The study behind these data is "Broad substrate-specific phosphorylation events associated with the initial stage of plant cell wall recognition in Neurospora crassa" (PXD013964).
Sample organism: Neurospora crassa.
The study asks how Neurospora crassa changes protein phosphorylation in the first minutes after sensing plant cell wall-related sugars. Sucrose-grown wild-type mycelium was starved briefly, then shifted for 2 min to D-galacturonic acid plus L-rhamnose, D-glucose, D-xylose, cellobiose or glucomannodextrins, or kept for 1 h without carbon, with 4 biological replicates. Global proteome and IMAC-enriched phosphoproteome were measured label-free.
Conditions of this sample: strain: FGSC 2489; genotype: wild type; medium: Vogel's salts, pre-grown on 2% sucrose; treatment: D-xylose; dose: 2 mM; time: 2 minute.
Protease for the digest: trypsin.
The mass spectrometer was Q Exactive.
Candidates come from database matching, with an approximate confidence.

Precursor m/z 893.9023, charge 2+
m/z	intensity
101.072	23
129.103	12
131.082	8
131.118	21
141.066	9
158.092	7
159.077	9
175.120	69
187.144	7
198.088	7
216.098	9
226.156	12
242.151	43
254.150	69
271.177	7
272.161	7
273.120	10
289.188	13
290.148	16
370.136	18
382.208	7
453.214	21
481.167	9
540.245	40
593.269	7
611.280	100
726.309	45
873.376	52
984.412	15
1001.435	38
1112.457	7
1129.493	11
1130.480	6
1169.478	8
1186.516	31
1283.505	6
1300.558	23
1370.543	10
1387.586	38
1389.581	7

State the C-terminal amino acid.
R (arginine).

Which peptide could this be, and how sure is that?
GTLQSNGQQFDASYDR
How sure: 99%
Not ruled out: none in contention

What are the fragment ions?
175.120,y1
290.148,y2
453.214,y3
540.245,y4
611.280,y5
726.309,y6
873.376,y7
1001.435,y8
1129.493,y9
1186.516,y10
1300.558,y11
1387.586,y12
159.077,b2
272.161,b3
158.092,y1-NH3
273.120,y2-NH3
593.269,y5-H2O
984.412,y8-NH3
141.066,b2-H2O
254.150,b3-H2O
382.208,b4-H2O
131.082,a2
198.088,int. QS-H2O
216.098,int. QS
242.151,int. LQ
101.072,immonium Q

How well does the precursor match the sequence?
The error is -1.0 ppm relative to the theoretical m/z of 893.9032.

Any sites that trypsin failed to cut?
None.

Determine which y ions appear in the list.
y1, y2, y3, y4, y5, y6, y7, y8, y9, y10, y11 and y12.

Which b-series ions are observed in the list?
b2 and b3.